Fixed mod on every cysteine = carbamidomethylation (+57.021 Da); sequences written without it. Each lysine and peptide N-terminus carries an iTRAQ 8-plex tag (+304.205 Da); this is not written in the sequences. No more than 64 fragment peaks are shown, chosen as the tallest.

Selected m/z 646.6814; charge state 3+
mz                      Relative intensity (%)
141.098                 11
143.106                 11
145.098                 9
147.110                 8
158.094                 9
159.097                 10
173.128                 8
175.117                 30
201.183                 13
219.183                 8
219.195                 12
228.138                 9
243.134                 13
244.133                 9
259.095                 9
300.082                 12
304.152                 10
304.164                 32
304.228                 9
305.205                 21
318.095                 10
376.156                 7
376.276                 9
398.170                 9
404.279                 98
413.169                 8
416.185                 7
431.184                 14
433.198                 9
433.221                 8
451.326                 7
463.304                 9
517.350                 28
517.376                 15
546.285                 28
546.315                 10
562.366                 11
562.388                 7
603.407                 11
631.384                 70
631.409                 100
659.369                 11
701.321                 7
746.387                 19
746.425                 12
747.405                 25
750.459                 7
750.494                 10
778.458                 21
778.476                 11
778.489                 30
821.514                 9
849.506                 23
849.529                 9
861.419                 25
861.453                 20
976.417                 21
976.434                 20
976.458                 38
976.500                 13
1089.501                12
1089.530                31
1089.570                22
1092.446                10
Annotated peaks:
* 631.41 = b3+
* 404.28 = b1+
* 976.46 = y8+
* 304.16 = y2+
* 1089.53 = y9+
* 175.12 = y1+
* 546.29 = y4+
* 861.42 = y7+
* 849.51 = b5+
* 746.39 = y6+
* 243.13 = int LE
* 778.48 = b4+
* 659.37 = y5+
* 603.41 = a3+
* 821.51 = a5+
* 158.09 = y1-NH3+
* 433.20 = y3+
* 416.19 = y3-NH3+
Suggested sequence: VLNFAIDDSILEER (firm)
Formula: C79[13C]7H140N21[15N]O28 | Monoisotopic mass: 1937.0413 Da | Precursor error: -9.7 ppm | Explained intensity: 44% | Bonds covered: 12 of 13 | From protein: adenylate kinase (Ahy_A01g002415, A0A445ER63) | Precursor neutral mass: 1937.022 Da

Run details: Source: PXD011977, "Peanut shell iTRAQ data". Material from Arachis hypogaea was analysed. The protein sample was treated with trypsin for digestion. The instrument used was TripleTOF 5600.